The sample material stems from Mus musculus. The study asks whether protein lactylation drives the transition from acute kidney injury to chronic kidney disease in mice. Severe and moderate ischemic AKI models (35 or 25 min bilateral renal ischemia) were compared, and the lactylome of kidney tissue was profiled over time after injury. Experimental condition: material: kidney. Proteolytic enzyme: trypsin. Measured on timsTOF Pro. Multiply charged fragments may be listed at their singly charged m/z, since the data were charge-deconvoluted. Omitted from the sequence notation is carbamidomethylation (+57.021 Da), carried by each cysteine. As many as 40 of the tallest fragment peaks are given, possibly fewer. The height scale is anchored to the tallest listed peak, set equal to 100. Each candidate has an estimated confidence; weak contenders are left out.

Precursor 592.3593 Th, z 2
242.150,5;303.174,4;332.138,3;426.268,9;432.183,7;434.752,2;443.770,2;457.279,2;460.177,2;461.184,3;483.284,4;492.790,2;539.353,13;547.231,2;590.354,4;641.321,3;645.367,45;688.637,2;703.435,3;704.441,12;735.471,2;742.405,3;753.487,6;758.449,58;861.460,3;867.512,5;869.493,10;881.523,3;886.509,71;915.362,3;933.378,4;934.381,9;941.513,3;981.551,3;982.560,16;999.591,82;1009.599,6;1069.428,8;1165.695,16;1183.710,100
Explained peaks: y2 at 303.174; y4 at 645.367; y5 at 758.449; y6 at 886.509; y7 at 999.591; b4 at 426.268; b5 at 539.353; b6 at 753.487; b8 at 1009.599; y6-NH3 at 869.493; y7-NH3 at 982.560; b6-H2O at 735.471; parent at 1183.710; internal LQ at 242.150
Ranking: {"AILQLK(+86.04)QQR": "90%"}
Mods: hydroxyisobutyrylation on K6 | Elemental formula: C52H94N16O15 | Theoretical neutral mass: 1182.7085 Da | Precursor mass error: -3.7 ppm | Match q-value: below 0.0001 | Protein: Charged multivesicular body protein 6 (Chmp6, P0C0A3) | Protein's organism: Mus musculus | Stretches of unproven order: A1-I2